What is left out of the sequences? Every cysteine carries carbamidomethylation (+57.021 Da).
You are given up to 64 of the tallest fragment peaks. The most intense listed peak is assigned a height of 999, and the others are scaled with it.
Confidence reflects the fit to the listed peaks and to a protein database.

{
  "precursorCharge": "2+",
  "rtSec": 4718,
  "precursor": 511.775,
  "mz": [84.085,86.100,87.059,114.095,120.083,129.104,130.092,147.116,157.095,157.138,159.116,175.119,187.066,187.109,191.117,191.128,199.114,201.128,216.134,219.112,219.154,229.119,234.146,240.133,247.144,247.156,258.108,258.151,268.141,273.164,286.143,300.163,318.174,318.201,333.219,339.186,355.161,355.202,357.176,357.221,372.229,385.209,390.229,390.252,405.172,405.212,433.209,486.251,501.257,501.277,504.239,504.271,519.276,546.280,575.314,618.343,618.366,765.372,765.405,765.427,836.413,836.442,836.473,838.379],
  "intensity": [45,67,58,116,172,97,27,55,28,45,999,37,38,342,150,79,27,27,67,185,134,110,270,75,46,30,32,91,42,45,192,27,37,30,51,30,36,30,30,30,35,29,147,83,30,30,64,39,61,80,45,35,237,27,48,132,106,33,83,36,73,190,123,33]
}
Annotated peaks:
120.083	Imm-F
147.116	y1
187.109	b2
216.134	y2-18
234.146	y2
240.133	b3-18
333.219	y3
372.229	y4-18
385.209	internal VEGV
390.229	y4
405.212	b4
433.209	internal FVEG
501.257	y5-18
519.276	y5
618.343	y6
765.405	y7
836.442	y8
Proposed peptide: SVAFVEGVSK (prob. 0.99)
PTMs: none; Calculated monoisotopic mass: 1021.5444 Da; Intensity explained: 35%; Backbone bonds with an ion: 8 of 9; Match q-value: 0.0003

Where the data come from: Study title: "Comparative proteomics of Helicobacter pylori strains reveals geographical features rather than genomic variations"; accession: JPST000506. The sample: organism: Helicobacter pylori. Enzyme used for proteolysis: trypsin.